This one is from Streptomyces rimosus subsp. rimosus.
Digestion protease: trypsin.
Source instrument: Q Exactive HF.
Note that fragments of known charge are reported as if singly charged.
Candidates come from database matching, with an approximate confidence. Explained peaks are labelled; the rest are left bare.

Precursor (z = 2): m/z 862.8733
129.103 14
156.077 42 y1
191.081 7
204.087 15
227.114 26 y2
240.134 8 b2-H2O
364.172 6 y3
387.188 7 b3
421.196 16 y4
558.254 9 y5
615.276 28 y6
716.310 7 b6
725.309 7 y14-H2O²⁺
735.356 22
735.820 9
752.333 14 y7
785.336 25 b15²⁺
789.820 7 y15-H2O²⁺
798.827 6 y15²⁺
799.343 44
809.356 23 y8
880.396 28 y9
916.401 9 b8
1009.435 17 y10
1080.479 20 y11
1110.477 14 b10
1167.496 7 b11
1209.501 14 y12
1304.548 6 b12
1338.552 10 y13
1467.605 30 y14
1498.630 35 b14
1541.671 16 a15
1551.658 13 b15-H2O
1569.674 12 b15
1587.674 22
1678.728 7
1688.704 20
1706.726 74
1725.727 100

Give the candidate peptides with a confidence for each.
KEEEEAEAGHGHGHAH 99%

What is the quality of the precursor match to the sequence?
Calculation gives m/z 862.8722, hence an error of +1.3 ppm.

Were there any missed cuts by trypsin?
The count is 1, after K1.

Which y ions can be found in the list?
y1, y2, y3, y4, y5, y6, y7, y8, y9, y10, y11, y12, y13, y14 and y15.

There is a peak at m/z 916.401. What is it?
mz=916.401; ion=b8; description=the first 8 residues (KEEEEAEA), charge 1+